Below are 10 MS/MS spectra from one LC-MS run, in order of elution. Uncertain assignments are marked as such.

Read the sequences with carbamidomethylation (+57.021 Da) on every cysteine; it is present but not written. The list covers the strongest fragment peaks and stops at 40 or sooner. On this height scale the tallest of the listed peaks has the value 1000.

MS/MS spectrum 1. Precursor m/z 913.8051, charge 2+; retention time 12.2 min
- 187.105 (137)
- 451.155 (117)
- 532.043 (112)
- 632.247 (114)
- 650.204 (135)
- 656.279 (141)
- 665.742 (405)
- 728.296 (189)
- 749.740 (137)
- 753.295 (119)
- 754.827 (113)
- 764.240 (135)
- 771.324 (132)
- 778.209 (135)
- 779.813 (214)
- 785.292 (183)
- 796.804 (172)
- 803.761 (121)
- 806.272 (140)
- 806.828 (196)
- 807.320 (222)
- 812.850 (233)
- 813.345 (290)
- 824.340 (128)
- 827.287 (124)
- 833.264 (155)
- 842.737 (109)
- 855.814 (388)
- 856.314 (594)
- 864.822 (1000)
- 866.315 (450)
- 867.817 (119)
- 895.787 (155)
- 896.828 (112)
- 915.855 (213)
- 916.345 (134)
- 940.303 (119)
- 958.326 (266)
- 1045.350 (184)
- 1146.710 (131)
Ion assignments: [(451.16, "y8^2+"), (958.33, "y9 +G"), (1045.35, "y10 +S"), (665.74, "y13^2+ +PST"), (940.30, "y9-H2O"), (764.24, "b7-H2O"), (771.32, "b8-H3PO4"), (187.11, "a2"), (864.82, "precursor-H3PO4^2+")]
Best candidate: VDDS[Phospho]PSTSGGSS[Phospho]DGDQR
Confidence in the match: tentative
Next best: VDDS[Phospho]PSTSGGS[Phospho]SDGDQR - speculative

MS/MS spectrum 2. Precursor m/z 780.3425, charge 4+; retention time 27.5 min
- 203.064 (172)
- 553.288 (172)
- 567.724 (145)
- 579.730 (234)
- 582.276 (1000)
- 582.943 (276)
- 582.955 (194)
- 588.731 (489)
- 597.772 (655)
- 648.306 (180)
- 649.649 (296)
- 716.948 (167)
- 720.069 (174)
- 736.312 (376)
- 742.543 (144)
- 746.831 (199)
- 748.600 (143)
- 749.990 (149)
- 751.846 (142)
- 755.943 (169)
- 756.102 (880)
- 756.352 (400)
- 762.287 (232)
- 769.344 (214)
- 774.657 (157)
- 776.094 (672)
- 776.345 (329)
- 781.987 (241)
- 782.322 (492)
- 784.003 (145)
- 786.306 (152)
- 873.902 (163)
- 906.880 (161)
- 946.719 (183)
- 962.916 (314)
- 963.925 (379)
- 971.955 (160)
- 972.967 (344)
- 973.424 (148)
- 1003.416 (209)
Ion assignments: [(597.77, "y10^2+"), (582.28, "y16^3+"), (971.96, "y18^2+ +PT"), (648.31, "y18^3+"), (762.29, "b6"), (588.73, "b10^2+"), (736.31, "b13^2+ +PTP"), (962.92, "b18^2+"), (579.73, "b10-H2O^2+"), (776.09, "precursor-NH3^4+"), (776.35, "precursor-NH3^4+ M+1")]
Best candidate: NSQKHS[Phospho]PTSEPTPPGDALPPVSS[Phospho]PHTHR
Confidence in the match: speculative
Next best: NS[Phospho]QKHSPTSEPTPPGDALPPVSS[Phospho]PHTHR - speculative; NSQKHS[Phospho]PTSEPTPPGDALPPVSSPHT[Phospho]HR - speculative; NSQKHS[Phospho]PTSEPTPPGDALPPVS[Phospho]SPHTHR - speculative

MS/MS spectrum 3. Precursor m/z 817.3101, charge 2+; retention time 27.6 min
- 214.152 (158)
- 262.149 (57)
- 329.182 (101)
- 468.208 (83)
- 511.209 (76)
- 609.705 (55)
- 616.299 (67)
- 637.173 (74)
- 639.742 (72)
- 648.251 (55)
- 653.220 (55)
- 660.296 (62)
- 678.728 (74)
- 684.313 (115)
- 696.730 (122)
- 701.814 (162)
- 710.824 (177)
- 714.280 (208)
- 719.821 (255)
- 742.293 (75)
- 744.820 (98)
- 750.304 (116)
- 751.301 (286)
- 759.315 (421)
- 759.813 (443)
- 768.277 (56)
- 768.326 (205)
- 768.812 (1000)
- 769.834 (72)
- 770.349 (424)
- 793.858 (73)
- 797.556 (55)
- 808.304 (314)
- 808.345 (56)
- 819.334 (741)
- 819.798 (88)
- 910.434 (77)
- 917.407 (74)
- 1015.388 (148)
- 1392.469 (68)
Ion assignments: [(262.15, "y2 +SR"), (714.28, "y6"), (609.71, "y10^2+"), (653.22, "y11^2+ +S"), (1392.47, "y12 +S"), (696.73, "y12^2+"), (329.18, "b3 +QLS"), (616.30, "y6-H3PO4"), (214.15, "a2"), (768.33, "precursor-H3PO4^2+"), (808.30, "precursor-H2O^2+")]
Best candidate: QLSSS[Phospho]SSYS[Phospho]GDISR
Confidence in the match: speculative
Next best: QLSS[Phospho]SSSYS[Phospho]GDISR - speculative; QLSSSS[Phospho]SYS[Phospho]GDISR - speculative; QLSSS[Phospho]SSYSGDIS[Phospho]R - speculative

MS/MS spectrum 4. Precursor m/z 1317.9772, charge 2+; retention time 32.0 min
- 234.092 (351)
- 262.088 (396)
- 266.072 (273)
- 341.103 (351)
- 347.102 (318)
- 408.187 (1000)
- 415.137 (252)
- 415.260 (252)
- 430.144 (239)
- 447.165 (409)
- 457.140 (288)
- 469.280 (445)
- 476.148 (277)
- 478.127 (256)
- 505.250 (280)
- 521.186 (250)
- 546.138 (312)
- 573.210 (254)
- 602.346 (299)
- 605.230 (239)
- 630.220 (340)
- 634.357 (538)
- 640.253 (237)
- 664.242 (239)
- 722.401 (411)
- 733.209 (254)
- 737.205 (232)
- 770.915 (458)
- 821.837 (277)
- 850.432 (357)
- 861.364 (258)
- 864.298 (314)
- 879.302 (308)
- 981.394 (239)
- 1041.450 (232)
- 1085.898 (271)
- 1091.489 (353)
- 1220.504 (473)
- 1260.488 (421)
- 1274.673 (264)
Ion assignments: [(408.19, "y3 +TCK"), (634.36, "y5 +LI"), (850.43, "y7 +ES"), (879.30, "b9"), (1091.49, "y10-H3PO4"), (630.22, "b7-H2O"), (447.17, "internal-CSQA")]
Best candidate: GGSCSQAACSNS[Phospho]AQGS[Phospho]DESLITCK
Confidence in the match: speculative
Next best: GGSCSQAACS[Phospho]NSAQGS[Phospho]DESLITCK - speculative; GGSCS[Phospho]QAACSNSAQGS[Phospho]DESLITCK - speculative; GGS[Phospho]CSQAACSNSAQGS[Phospho]DESLITCK - speculative

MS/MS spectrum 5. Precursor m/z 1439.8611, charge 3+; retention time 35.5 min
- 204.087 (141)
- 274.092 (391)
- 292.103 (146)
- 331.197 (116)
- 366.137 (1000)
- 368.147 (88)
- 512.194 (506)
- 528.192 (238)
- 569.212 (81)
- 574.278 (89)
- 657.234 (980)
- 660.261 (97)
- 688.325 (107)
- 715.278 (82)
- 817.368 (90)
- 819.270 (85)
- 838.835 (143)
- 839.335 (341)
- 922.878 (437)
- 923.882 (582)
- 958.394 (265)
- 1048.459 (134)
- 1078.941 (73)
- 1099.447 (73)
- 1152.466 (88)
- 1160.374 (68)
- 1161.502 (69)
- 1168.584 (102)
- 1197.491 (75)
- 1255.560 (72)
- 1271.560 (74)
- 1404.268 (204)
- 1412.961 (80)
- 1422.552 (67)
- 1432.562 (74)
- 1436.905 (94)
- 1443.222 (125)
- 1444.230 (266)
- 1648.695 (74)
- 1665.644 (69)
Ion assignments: [(331.20, "y3 +SPK"), (574.28, "y5 +NE"), (688.33, "y6 +N"), (817.37, "y7 +E"), (838.84, "y14^2+"), (922.88, "y16^2+ +PA"), (958.39, "y17^2+ +A"), (660.26, "y11-NH3^2+"), (1078.94, "y19-NH3^2+")]
Best candidate: WVEDS[Phospho]DESGDTDDPEEEEEEAPAPNEEETCENNESPK
Confidence in the match: speculative
Next best: WVEDSDES[Phospho]GDTDDPEEEEEEAPAPNEEETCENNESPK - speculative; WVEDSDESGDT[Phospho]DDPEEEEEEAPAPNEEETCENNESPK - speculative

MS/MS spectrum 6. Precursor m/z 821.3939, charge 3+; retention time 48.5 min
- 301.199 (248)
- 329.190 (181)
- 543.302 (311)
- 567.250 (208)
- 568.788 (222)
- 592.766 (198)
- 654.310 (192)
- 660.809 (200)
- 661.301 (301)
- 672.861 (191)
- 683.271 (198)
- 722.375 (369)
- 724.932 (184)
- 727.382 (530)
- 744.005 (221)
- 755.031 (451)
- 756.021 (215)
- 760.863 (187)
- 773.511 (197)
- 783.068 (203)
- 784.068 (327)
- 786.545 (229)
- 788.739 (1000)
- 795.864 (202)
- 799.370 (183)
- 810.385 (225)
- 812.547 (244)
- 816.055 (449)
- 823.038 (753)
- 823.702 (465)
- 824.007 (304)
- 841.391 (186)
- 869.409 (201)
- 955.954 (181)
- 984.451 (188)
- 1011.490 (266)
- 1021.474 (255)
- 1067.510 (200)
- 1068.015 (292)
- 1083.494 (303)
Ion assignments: [(543.30, "y10^2+"), (1067.51, "y19^2+"), (727.38, "b6"), (660.81, "b11^2+"), (788.74, "precursor-H3PO4^3+"), (1068.02, "y19^2+ M+1")]
Best candidate: SLQNQRPLS[Phospho]ESGPDNELSILGK
Confidence in the match: speculative
Next best: SLQNQRPLSES[Phospho]GPDNELSILGK - speculative; SLQNQRPLSESGPDNELS[Phospho]ILGK - speculative

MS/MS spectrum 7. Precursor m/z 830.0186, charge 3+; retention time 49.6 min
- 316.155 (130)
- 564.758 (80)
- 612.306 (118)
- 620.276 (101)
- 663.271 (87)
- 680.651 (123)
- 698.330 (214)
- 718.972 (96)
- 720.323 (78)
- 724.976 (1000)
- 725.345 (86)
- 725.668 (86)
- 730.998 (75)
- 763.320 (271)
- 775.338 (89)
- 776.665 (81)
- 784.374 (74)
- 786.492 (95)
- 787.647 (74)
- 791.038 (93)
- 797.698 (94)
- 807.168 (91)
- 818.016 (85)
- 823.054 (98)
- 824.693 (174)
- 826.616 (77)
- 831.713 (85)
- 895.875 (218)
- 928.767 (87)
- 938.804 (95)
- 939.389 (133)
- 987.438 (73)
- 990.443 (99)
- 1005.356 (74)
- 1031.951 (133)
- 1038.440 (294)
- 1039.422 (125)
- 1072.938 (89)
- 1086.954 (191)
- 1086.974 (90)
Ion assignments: [(720.32, "y12^2+"), (895.88, "y15^2+ +PSS[Phospho]"), (939.39, "y16^2+ +S"), (1038.44, "y18^2+ +PT"), (1086.97, "y19^2+ +P"), (724.98, "y19^3+"), (763.32, "y20^3+ +D"), (316.16, "b3 +LSD"), (698.33, "b7")]
Best candidate: LSDPPTSPSS[Phospho]PSQMMPHVQTHF
Confidence in the match: tentative
Next best: LSDPPTSPS[Phospho]SPSQMMPHVQTHF - speculative; LSDPPTSPSSPSQMMPHVQT[Phospho]HF - speculative

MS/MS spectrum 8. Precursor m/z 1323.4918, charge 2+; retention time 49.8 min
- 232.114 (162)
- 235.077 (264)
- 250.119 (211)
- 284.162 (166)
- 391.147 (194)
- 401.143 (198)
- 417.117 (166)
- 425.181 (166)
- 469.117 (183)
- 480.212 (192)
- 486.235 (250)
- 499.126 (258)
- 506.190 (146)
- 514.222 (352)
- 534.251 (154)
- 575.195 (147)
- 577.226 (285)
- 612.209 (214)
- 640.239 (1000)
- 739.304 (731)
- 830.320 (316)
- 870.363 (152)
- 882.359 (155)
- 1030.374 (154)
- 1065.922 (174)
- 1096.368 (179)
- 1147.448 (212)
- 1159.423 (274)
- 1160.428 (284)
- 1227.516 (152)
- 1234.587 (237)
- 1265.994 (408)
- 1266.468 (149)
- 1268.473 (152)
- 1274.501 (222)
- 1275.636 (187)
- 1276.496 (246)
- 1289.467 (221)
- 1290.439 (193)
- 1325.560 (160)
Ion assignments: [(480.21, "y4"), (640.24, "y5 +C"), (739.30, "y6 +V"), (870.36, "y7 +M"), (1030.37, "y8 +C"), (1159.42, "y9 +E"), (499.13, "b4"), (612.21, "b5 +I"), (1065.92, "y18-NH3^2+"), (401.14, "b4-H3PO4"), (830.32, "b8-H3PO4"), (1147.45, "b11-H3PO4"), (1274.50, "precursor-H3PO4^2+"), (391.15, "internal-CMV"), (1160.43, "y9 M+1")]
Best candidate: S[Phospho]PSM[Oxidation]ISNDSETLEECMVCSDMK
Confidence in the match: fair
Next best: SPS[Phospho]M[Oxidation]ISNDSETLEECMVCSDMK - speculative

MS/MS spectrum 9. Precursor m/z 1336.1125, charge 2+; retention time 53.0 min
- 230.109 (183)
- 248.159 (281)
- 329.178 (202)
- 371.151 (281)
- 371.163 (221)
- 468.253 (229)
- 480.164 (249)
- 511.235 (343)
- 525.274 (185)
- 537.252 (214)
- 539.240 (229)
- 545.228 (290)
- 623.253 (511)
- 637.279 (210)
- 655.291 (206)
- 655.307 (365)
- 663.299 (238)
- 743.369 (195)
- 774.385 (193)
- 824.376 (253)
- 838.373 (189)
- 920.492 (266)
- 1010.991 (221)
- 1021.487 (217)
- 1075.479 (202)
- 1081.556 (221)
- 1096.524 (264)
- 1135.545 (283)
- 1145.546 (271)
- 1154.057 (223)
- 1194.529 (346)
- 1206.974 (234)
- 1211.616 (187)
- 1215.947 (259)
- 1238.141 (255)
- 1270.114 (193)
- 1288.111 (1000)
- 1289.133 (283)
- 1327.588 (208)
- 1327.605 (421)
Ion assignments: [(623.25, "y5"), (838.37, "y7 +SK"), (655.31, "b7"), (525.27, "y5-H3PO4"), (1075.48, "y10-H3PO4"), (1096.52, "y22-H3PO4^2+"), (1327.61, "precursor-NH3^2+")]
Best candidate: GLNPDGTPALSTLGGFS[Phospho]PASKPSS[Phospho]PR
Confidence in the match: speculative
Next best: GLNPDGTPALSTLGGFSPAS[Phospho]KPSS[Phospho]PR - speculative; GLNPDGTPALS[Phospho]TLGGFSPASKPSS[Phospho]PR - speculative; GLNPDGTPALST[Phospho]LGGFSPASKPSS[Phospho]PR - speculative

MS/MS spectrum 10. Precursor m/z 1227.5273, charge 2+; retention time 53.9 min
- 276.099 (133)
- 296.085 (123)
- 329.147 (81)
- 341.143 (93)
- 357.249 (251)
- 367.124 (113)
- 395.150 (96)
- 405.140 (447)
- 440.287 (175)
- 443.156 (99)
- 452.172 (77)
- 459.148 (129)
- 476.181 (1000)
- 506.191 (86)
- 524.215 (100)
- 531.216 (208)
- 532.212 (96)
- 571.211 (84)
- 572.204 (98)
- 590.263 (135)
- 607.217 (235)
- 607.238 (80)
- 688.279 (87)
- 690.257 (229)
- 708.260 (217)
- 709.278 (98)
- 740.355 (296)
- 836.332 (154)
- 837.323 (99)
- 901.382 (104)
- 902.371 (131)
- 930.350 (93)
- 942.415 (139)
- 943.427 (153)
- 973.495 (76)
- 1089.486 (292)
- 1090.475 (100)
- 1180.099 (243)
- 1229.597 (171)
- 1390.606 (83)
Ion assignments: [(357.25, "y3 +PIK"), (740.36, "y6 +TTT[Phospho]"), (942.42, "y8 +SD"), (1089.49, "y9 +F"), (1390.61, "y12 +SDV"), (276.10, "b2 +M[Oxidation]Q"), (405.14, "b3 +E"), (476.18, "b4 +A"), (607.22, "b5 +M"), (708.26, "b6 +T"), (836.33, "b7 +Q"), (440.29, "y4-H3PO4"), (341.14, "b3-CH4SO"), (459.15, "b4-NH3"), (690.26, "b6-H2O"), (943.43, "y8 M+1")]
Best candidate: M[Oxidation]QEAMTQEVSDVFSDTTT[Phospho]PIK
Confidence in the match: good
Precursor error: +0.9 ppm
Bonds covered: 11 of 20

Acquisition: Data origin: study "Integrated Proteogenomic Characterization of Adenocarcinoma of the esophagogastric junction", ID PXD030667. Material from Homo sapiens was analysed. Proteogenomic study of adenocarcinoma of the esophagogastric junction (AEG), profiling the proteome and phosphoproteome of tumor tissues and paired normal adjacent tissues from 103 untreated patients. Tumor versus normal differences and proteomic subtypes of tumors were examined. Cleavage enzyme: trypsin. The data come from autoflex.